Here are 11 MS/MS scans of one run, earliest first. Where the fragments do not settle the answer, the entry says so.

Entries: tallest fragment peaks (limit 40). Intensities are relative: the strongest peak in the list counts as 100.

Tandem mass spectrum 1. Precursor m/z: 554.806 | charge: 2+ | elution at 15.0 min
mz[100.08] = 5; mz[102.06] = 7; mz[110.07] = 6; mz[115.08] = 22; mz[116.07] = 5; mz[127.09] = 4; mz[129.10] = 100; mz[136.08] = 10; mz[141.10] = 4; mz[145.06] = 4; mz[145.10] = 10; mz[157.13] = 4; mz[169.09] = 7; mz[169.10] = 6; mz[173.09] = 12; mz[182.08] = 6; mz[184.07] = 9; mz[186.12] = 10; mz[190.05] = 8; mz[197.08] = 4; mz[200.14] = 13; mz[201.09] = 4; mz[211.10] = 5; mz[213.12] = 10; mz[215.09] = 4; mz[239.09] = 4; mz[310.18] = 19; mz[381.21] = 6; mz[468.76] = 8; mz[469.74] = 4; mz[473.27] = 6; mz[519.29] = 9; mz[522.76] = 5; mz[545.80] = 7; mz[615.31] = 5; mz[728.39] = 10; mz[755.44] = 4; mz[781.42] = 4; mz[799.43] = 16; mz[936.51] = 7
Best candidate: ATGKQELAKY
Confidence: high, 99%
Alternatives: -
Intensity explained: 34%; Cleavages seen: 6 of 9; Order taken from the database: G3-E6
Fragment ions:
y2: 310.18
b8: 799.43
b2: 173.09
a2: 145.10
b7: 728.39
Y immonium: 136.08
y9^2: 519.29
y8^2: 468.76
E immonium: 102.06
y8: 936.51
precursor-18^2: 545.80
y1: 182.08
y3: 381.21
b6: 615.31
b8-18: 781.42

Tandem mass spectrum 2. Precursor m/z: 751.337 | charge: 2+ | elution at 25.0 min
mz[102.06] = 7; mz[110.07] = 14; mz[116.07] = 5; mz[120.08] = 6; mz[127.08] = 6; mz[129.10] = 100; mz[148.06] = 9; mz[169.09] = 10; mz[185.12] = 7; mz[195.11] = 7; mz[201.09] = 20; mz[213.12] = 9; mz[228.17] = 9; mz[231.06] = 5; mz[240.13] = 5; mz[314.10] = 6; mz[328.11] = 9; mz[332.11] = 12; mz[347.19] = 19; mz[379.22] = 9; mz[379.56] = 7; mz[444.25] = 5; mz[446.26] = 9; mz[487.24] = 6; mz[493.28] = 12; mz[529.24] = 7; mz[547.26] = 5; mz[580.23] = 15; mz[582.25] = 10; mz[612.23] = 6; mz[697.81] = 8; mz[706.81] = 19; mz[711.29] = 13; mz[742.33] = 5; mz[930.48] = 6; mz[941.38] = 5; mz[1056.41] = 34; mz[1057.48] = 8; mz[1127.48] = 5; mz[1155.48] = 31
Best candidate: DDTLHETEDVKEA
Confidence: high, 99%
Alternatives: -
Intensity explained: 50%; Cleavages seen: 9 of 12; Order taken from the database: T7-E8, K11-E12
Fragment ions:
b9: 1056.41
b10: 1155.48
y2-18: 201.09
b12^2: 706.81
y3: 347.19
H immonium: 110.07
b6: 711.29
b3: 332.11
b5: 582.25
y4: 446.26
int VK: 228.17
b12-18^2: 697.81
y9: 1057.48
y9^2: 529.24
E immonium: 102.06
b3-18: 314.10
a10: 1127.48
b2: 231.06
precursor-18^2: 742.33
b8: 941.38

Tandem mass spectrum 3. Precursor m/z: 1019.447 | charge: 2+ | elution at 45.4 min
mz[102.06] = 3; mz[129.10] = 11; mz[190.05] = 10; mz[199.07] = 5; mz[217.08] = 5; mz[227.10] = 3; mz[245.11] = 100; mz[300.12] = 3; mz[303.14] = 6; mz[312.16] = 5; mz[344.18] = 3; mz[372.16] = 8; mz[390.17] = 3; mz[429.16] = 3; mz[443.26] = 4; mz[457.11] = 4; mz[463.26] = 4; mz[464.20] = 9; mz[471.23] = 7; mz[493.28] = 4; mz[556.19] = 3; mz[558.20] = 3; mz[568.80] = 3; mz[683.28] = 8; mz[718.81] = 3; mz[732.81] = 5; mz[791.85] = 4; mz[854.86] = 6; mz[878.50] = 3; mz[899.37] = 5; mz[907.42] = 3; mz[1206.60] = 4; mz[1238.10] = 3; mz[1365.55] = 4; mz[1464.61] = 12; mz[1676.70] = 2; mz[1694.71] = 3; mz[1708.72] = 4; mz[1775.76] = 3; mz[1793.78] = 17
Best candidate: ESLPSDEEGENYSKEVPE
Confidence: low, 60%
Alternatives: none of these (low, 40%)
Fragment ions:
y2: 245.11
b16: 1793.78
y15^2: 854.86
b2-18: 199.07
b2: 217.08
b3-18: 312.16
y15: 1708.72
int PSDEE: 558.20
b15: 1694.71
b16-18: 1775.76
a1: 102.06
y2-18: 227.10
int PSD: 300.12
y3: 344.18
int PSDE: 429.16
b15-18: 1676.70

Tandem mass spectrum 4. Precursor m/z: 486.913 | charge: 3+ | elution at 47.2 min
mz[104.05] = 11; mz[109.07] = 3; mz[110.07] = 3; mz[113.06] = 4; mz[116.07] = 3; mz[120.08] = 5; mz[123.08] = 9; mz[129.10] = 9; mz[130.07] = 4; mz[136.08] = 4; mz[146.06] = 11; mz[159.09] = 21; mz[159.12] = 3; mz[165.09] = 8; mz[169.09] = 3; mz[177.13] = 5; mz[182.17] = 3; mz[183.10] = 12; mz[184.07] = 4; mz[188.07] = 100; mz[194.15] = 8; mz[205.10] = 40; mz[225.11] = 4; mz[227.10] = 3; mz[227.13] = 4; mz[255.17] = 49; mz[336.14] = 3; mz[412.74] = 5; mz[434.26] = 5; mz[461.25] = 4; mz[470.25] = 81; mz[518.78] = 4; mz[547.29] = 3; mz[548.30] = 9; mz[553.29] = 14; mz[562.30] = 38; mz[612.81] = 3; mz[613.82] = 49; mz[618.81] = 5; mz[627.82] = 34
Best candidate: APRTRLEDPSMW
Confidence: fairly high, 90%
Alternatives: -
Intensity explained: 44%; Cleavages seen: 5 of 11; Order taken from the database: A1-E7
Fragment ions:
b8^2: 470.25
y1: 205.10
b10^2: 562.30
b11^2: 627.82
W immonium: 159.09
b10-18^2: 553.29
M immonium: 104.05
b11-18^2: 618.81
b7^2: 412.74
b9^2: 518.78
b8-18^2: 461.25
y2: 336.14

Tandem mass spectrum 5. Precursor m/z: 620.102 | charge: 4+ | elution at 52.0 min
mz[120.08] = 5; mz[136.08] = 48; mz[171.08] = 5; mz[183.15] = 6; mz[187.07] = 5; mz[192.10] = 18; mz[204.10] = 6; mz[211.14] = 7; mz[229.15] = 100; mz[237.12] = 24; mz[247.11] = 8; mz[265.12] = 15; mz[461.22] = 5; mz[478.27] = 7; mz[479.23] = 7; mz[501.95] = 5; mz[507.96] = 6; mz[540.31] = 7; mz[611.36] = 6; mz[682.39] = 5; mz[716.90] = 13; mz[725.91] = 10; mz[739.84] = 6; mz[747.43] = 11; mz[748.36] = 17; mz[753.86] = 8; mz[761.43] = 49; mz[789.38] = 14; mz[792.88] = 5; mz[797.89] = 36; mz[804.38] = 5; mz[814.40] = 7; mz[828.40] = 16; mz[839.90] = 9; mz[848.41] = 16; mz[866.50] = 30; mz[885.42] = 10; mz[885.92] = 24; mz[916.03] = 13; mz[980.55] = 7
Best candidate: ARPVKEPRSLSAASAPLVETSTPL
Confidence: fairly high, 90%
Alternatives: -
Intensity explained: 42%; Cleavages seen: 9 of 23; Order taken from the database: A1-S11, T20-T22, P23-L24
Fragment ions:
y2: 229.15
b15^2: 761.43
b17^2: 866.50
b14-18^2: 716.90
b18^2: 916.03
b14^2: 725.91
b16^3: 540.31
y2-18: 211.14
b19^2: 980.55
b15^3: 507.96
b11^2: 611.36
b13^2: 682.39

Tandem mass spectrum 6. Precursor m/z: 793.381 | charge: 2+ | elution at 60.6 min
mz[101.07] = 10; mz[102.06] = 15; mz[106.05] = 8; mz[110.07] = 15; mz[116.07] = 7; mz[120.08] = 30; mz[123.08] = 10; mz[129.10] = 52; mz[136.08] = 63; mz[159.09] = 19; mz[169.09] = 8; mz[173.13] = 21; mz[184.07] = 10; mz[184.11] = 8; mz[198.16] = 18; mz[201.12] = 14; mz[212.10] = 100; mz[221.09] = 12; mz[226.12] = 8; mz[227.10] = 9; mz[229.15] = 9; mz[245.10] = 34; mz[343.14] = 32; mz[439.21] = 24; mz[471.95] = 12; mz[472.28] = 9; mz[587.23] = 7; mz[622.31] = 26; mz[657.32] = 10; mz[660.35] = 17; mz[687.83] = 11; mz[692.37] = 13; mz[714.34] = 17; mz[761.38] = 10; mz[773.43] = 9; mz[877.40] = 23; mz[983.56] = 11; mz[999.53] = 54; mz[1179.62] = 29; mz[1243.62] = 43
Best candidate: PNMPM[Oxidation]PELPRPYGA
Confidence: fairly high, 90%
Alternatives: -
Intensity explained: 57%; Cleavages seen: 5 of 13; Order taken from the database: P1-N2, P4-M5, P6-E7, P9-A14
Fragment ions:
b2: 212.10
Y immonium: 136.08
y9: 999.53
y11: 1243.62
int PM[Oxidation]: 245.10
b3: 343.14
y11-64: 1179.62
y11^2: 622.31
y6: 660.35
E immonium: 102.06
int YG: 221.09
y12^2: 687.83
precursor-64^2: 761.38
y7: 773.43
int PE: 227.10
a2: 184.11
b5: 587.23

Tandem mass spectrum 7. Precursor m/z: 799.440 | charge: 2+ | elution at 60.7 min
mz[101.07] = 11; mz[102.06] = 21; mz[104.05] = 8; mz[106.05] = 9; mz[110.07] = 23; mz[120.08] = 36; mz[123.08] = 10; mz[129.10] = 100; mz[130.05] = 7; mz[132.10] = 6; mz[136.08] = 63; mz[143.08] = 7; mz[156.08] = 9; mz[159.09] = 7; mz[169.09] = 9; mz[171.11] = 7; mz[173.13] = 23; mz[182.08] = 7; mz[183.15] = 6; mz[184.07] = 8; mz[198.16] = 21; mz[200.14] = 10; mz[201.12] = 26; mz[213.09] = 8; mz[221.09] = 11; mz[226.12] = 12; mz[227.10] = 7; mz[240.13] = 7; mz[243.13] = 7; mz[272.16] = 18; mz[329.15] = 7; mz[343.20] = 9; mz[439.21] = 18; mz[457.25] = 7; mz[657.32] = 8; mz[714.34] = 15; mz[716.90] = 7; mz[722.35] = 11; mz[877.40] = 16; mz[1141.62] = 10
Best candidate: SLAAATGKQELAKYF
Confidence: fairly high, 90%
Alternatives: -
Intensity explained: 39%; Cleavages seen: 6 of 14; Order taken from the database: S1-L2, A5-A12
Fragment ions:
Y immonium: 136.08
F immonium: 120.08
b2: 201.12
a2: 173.13
E immonium: 102.06
b3: 272.16
Q immonium: 101.07
b12: 1141.62
b4: 343.20
y2: 329.15
b14^2: 716.90
y3: 457.25

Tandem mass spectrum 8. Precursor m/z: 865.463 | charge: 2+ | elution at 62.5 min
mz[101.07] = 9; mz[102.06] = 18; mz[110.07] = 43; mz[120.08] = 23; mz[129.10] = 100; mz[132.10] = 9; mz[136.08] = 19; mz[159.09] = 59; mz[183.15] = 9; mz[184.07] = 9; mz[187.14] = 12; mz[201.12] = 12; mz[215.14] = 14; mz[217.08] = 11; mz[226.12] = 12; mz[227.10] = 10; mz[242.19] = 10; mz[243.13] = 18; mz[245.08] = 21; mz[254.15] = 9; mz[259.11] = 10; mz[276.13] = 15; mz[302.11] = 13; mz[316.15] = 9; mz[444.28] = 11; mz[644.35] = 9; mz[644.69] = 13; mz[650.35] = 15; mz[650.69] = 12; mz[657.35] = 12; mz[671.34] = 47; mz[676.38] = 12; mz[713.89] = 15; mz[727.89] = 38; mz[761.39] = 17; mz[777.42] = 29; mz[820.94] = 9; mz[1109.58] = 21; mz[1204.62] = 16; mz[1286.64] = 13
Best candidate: KLTTPTYGDLNHLVSA
Confidence: fairly high, 90%
Alternatives: -
Intensity explained: 31%; Cleavages seen: 7 of 15; Order taken from the database: K1-L2, P5-N11
Fragment ions:
b12^2: 671.34
H immonium: 110.07
b13^2: 727.89
b14^2: 777.42
Y immonium: 136.08
b11: 1204.62
y12: 1286.64
b4: 444.28
b2: 242.19
b15^2: 820.94

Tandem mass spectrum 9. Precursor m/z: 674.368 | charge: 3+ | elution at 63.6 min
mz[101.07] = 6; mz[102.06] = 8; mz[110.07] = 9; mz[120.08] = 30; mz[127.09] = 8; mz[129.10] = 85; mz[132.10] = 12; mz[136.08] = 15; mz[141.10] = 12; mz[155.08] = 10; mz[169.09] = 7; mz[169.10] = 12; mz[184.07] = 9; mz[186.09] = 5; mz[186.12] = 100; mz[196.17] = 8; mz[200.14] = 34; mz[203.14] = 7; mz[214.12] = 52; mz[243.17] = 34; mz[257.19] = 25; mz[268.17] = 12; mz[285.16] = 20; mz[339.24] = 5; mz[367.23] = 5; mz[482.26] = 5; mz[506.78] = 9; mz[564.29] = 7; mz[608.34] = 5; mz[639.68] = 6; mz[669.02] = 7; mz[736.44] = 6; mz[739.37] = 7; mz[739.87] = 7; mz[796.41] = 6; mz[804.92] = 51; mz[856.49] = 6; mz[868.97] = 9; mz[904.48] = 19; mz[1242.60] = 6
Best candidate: NVAKPGLVDDFEKKYNAL
Confidence: high, 99%
Alternatives: -
Intensity explained: 64%; Cleavages seen: 10 of 17; Order taken from the database: N1-V2, P5-V8, F11-E12, K14-N16
Fragment ions:
a2: 186.12
b2: 214.12
y14^2: 804.92
int AK: 200.14
F immonium: 120.08
b3: 285.16
y16^2: 904.48
Y immonium: 136.08
int PGL: 268.17
y1: 132.10
int PG: 155.08
y15^2: 868.97
y8^2: 506.78
E immonium: 102.06
int PG-28: 127.09
y9^2: 564.29
y2: 203.14
y14-17^2: 796.41
y6: 736.44
y10: 1242.60
int PGLV: 367.23
int NA: 186.09
y5: 608.34
int PGLVD: 482.26

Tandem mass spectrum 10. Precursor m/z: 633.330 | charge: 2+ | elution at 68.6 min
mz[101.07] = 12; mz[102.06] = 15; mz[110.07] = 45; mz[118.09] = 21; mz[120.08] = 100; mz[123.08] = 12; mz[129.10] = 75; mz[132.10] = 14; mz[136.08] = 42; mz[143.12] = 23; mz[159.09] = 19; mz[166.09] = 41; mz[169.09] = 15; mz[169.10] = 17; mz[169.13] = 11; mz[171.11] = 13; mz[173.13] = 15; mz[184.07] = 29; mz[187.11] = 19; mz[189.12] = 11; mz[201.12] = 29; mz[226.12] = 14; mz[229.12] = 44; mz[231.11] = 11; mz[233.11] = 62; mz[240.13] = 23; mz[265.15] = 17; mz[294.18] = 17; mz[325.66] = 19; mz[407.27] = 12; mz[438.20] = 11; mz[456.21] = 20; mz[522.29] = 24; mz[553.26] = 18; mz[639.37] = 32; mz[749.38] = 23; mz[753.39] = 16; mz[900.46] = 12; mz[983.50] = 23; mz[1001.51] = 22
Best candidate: KNGPVEGAFTVF
Confidence: fairly high, 90%
Alternatives: -
Intensity explained: 26%; Cleavages seen: 4 of 11; Order taken from the database: K1-A8
Fragment ions:
F immonium: 120.08
y1: 166.09
b10-18: 983.50
b10: 1001.51
y2: 265.15
b8: 753.39
E immonium: 102.06
b2-17: 226.12
b9: 900.46

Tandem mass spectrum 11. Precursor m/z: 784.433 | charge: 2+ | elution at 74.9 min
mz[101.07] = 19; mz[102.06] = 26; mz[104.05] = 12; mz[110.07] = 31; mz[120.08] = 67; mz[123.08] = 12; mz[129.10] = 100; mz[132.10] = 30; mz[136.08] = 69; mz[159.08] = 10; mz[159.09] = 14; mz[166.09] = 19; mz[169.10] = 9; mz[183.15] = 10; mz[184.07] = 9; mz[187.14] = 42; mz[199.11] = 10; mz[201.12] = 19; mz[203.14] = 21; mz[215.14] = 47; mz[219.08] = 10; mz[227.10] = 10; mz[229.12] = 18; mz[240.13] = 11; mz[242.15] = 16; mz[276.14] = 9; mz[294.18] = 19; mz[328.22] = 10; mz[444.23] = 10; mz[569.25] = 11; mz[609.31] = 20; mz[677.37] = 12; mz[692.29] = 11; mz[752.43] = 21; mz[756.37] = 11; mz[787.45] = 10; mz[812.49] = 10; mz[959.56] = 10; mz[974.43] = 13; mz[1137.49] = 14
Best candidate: TLLQKLDFPAM[Oxidation]KF
Confidence: high, 99%
Alternatives: -
Intensity explained: 39%; Cleavages seen: 6 of 12; Order taken from the database: T1-L2, Q4-D7, P9-M11
Fragment ions:
F immonium: 120.08
b2: 215.14
a2: 187.14
precursor-64^2: 752.43
y5: 609.31
y1: 166.09
Q immonium: 101.07
y2: 294.18
M immonium: 104.05
y11^2: 677.37
y6: 756.37
b3: 328.22
b8: 959.56
b7: 812.49
int PAM[Oxidation]K: 444.23

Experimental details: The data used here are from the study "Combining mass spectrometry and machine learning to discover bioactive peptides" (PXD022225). Source organism: Mus musculus. The sample: material: brain; strain: C57BL/KS; genotype: Lepr db/+; health: lean control; time: age 15 weeks. Keep in mind that nobody digested this sample with a protease before measuring it. The fragments were produced by HCD.